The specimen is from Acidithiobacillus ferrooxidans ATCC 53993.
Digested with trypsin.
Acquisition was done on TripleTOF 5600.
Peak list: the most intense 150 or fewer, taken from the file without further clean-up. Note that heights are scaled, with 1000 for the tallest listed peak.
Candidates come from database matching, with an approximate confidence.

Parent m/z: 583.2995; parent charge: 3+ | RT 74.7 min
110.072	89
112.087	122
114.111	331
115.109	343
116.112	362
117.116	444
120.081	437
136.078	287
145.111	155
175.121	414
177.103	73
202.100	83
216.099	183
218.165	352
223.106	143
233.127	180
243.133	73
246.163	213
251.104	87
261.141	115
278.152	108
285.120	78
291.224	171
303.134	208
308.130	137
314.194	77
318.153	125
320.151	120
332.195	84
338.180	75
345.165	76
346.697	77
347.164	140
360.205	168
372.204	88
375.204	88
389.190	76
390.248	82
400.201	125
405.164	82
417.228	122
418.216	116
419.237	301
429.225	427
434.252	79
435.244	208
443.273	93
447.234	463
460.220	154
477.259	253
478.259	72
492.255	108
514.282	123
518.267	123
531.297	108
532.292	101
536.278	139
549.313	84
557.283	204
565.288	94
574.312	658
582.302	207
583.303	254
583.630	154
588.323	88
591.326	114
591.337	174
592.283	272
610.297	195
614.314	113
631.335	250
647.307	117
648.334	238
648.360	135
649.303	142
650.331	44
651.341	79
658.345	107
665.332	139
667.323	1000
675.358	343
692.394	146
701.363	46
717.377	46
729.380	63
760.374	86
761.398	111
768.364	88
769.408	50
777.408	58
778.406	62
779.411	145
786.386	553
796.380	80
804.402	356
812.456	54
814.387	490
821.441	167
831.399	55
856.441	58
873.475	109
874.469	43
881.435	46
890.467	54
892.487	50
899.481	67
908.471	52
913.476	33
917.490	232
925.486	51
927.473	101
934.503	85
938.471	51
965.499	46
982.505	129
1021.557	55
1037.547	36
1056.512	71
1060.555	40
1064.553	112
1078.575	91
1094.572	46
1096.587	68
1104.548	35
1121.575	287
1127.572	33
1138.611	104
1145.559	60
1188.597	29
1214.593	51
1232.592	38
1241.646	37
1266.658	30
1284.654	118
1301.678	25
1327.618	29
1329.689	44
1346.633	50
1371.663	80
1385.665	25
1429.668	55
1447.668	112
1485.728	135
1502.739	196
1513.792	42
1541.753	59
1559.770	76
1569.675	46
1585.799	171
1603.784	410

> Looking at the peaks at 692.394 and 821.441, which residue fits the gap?
Gap of 129.047 observed, consistent with residue mass 129.043 for glutamate (E).

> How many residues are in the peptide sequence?
It contains 13 residues.

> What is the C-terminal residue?
R = arginine.

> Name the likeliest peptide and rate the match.
[+144.1021]-TNSYGFLETPYRR
Estimated probability: 0.99

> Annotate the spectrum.
112.087 imm(R-17), 114.111 reporter ion, 115.109 reporter ion, 116.112 reporter ion, 117.116 reporter ion, 120.081 imm(F), 136.078 imm(Y), 145.111 cleaved tag, 175.121 y1, 218.165 a1, 251.104 int SY, 314.194 y2-17, 338.180 y5-17^2, 346.697 y5^2, 360.205 b2, 417.228 int PYR, 419.237 a3, 429.225 b3-18, 447.234 b3, 477.259 y3-17, 478.259 y3-17 13C, 532.292 y8-18^2, 574.312 y4-17, 582.302 a4, 583.303 parent^3, 591.337 y4, 592.283 b4-18, 610.297 b4, 649.303 b5-18, 651.341 y10^2, 667.323 b5, 675.358 y5-17, 692.394 y5, 796.380 b6-18, 804.402 y6-17, 814.387 b6, 821.441 y6, 899.481 a7, 917.490 y7-17, 927.473 b7, 934.503 y7, 1056.512 b8, 1064.553 y8-17, 1121.575 y9-17, 1138.611 y9, 1284.654 y10-17, 1301.678 y10, 1371.663 y11-17, 1485.728 y12-17, 1502.739 y12

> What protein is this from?
DNA-directed RNA polymerase subunit beta (rpoB, B5ELX2), residues 590 to 602.

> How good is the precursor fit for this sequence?
The mass error is -2.5 ppm, as the calculated m/z is 583.3010.

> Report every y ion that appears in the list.
y1, y4, y5, y6, y7, y9, y10 and y12.

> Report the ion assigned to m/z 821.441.
m/z 821.441 = y6; the last 6 residues (ETPYRR), charge 1+.